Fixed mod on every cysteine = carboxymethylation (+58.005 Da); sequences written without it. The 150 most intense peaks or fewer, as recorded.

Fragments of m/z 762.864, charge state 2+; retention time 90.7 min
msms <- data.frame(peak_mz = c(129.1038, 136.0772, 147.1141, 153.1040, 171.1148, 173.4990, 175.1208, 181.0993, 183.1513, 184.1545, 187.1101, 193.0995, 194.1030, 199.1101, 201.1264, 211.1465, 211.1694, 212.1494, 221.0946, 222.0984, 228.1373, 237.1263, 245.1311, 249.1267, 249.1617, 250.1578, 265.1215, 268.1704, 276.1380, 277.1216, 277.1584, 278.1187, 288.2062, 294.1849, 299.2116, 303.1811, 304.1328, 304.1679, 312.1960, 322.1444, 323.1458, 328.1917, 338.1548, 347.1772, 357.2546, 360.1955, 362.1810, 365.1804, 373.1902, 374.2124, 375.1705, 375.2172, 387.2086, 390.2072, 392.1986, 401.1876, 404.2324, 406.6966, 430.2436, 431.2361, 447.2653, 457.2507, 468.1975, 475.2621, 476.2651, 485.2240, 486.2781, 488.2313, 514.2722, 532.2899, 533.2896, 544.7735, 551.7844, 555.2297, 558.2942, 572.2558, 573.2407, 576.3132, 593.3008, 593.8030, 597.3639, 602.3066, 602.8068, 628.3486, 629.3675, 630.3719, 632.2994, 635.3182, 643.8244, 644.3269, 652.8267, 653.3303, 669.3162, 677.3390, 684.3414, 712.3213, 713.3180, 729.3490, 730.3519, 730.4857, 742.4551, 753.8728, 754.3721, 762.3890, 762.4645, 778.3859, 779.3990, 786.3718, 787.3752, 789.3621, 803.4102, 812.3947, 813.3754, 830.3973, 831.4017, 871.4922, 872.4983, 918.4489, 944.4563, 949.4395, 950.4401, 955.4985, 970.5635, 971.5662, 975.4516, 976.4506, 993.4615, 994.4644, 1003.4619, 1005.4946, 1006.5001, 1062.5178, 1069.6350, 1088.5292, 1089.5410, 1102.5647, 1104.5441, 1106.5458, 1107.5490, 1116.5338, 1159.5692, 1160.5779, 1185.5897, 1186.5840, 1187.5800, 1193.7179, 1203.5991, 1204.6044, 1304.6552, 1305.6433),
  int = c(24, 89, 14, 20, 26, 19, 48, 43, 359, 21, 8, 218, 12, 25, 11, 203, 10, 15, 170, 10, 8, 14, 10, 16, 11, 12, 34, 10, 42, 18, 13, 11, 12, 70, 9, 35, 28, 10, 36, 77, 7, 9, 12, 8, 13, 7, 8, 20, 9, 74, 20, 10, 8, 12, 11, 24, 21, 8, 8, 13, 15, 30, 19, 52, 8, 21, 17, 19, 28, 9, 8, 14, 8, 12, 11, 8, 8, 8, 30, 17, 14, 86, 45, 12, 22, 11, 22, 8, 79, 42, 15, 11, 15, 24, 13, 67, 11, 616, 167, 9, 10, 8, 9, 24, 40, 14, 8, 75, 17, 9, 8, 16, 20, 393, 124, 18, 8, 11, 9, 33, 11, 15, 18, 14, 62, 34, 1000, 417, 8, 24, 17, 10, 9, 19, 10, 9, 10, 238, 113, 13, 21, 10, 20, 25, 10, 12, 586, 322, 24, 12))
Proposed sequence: GYTPIYTPFFM(diox)R
How sure: 90%
Modifications: dioxidation on M11 | Elemental formula: C73H101N15O19S | Monoisotopic mass: 1523.7119 Da | Matched intensity: 85% | Bond coverage: 10 of 11 | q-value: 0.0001 | Observed mass: 1523.713 Da | Order not fixed by the main ion series: G1-Y2
Labelled peaks: 136.0772 (imm Y), 171.1148 (TP-CO internal), 175.1208 (y1), 181.0993 (TP-H2O internal), 183.1513 (PI-CO internal), 184.1545 (PI-CO internal M+1), 193.0995 (a2), 194.1030 (a2 M+1), 199.1101 (TP internal), 211.1465 (PI internal), 212.1494 (PI internal M+1), 221.0946 (b2), 222.0984 (b2 M+1), 237.1263 (YT-CO internal), 245.1311 (PF internal), 249.1617 (IY-CO internal), 265.1215 (YT internal), 277.1584 (IY internal), 294.1849 (TPI-H2O internal), 304.1328 (b3-H2O), 312.1960 (TPI internal), 322.1444 (b3), 323.1458 (b3 M+1), 338.1548 (y2), 374.2124 (PIY internal), 375.2172 (PIY internal M+1), 392.1986 (PFF internal), 401.1876 (b4-H2O), 406.6966 (y6-H2O^2), 468.1975 (y3-NH3), 475.2621 (YTPI internal), 476.2651 (YTPI internal M+1), 485.2240 (y3), 488.2313 (y7-H2O^2), 514.2722 (b5-H2O), 532.2899 (b5), 544.7735 (y8-H2O^2), 593.3008 (y9-H2O^2), 593.8030 (y9-H2O^2 M+1), 602.3066 (y9^2), 602.8068 (y9^2 M+1), 632.2994 (y4), 643.8244 (y10-H2O^2), 644.3269 (y10-H2O^2 M+1), 652.8267 (y10^2), 653.3303 (y10^2 M+1), 677.3390 (b6-H2O), 712.3213 (y5-NH3), 713.3180 (y5-NH3 M+1), 729.3490 (y5), 730.3519 (y5 M+1), 753.8728 (precursor-H2O^2), 754.3721 (precursor-H2O^2 M+1), 778.3859 (b7-H2O), 812.3947 (y6-H2O), 813.3754 (y6-NH3), 830.3973 (y6), 831.4017 (y6 M+1), 975.4516 (y7-H2O), 976.4506 (y7-H2O M+1), 993.4615 (y7), 994.4644 (y7 M+1), 1088.5292 (y8-H2O), 1089.5410 (y8-H2O M+1), 1106.5458 (y8), 1107.5490 (y8 M+1), 1185.5897 (y9-H2O), 1186.5840 (y9-NH3), 1187.5800 (y9-NH3 M+1), 1203.5991 (y9), 1204.6044 (y9 M+1), 1304.6552 (y10)

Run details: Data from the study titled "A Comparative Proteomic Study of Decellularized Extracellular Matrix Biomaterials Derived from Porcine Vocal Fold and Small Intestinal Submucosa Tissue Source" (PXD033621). The specimen is from Sus scrofa. Sample conditions: material: small intestinal submucosa; treatment: decellularized (commercial). For digestion, trypsin was used. Instrument of acquisition: Orbitrap Fusion.